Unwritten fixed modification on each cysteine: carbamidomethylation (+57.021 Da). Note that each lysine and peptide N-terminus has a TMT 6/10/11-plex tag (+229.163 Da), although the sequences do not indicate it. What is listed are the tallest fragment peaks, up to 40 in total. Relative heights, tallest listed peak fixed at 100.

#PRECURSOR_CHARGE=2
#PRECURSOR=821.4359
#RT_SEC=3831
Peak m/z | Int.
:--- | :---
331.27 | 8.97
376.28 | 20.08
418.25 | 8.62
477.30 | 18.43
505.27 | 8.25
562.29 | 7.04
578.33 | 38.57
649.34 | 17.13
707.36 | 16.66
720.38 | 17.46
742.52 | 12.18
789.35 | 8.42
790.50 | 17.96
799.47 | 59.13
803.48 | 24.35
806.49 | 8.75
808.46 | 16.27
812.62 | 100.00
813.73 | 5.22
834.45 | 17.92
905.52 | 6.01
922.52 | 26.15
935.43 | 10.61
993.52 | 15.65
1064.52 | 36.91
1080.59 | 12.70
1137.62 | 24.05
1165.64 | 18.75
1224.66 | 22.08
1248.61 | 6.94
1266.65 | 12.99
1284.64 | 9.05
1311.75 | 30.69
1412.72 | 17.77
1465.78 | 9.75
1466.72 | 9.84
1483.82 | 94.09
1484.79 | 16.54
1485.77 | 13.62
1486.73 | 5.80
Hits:
#1 TSSGSANTETTK - confident, 99%
Modified residues: only the fixed ones; Precursor mass error: -3.1 ppm; Explained intensity: 65%; Backbone bonds with an ion: 11 of 11; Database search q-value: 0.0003; Organism: Rattus norvegicus; Observed mass: 1640.857 Da; Specificity: one end was not made by the enzyme; Stretches of unproven order: none
Peaks accounted for:
- y1 +K, 376.28
- y3 +TT, 578.33
- y4 +E, 707.36
- y5 +T, 808.46
- y6 +N, 922.52
- y7 +A, 993.52
- y8 +S, 1080.59
- y9 +G, 1137.62
- y10 +S, 1224.66
- y11 +S, 1311.75
- b1 +T, 331.27
- b2 +S, 418.25
- b3 +S, 505.27
- b4 +G, 562.29
- b5 +S, 649.34
- b6 +A, 720.38
- b7 +N, 834.45
- b8 +T, 935.43
- b9 +E, 1064.52
- b10 +T, 1165.64
- b11 +T, 1266.65
- y5-H2O, 790.50
- y6-NH3, 905.52
- b11-H2O, 1248.61
- y2 or a3, 477.30
- precursor-H2O 2+, 812.62

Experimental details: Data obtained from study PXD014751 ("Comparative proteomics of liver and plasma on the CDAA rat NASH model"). organism=Rattus norvegicus. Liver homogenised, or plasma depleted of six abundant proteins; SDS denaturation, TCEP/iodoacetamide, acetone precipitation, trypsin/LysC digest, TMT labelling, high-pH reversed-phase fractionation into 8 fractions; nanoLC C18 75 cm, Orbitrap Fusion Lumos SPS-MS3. Conditions of this sample: strain: Han Wistar (RjHan:WI); time: 12 weeks on diet; diet: CDAA and CSAA animals mixed in one TMT plex. Protease for the digest: trypsin. Acquisition details: instrument Orbitrap Fusion Lumos, fragmentation CID. Low-resolution MS/MS; allow 0.5 m/z on fragment masses.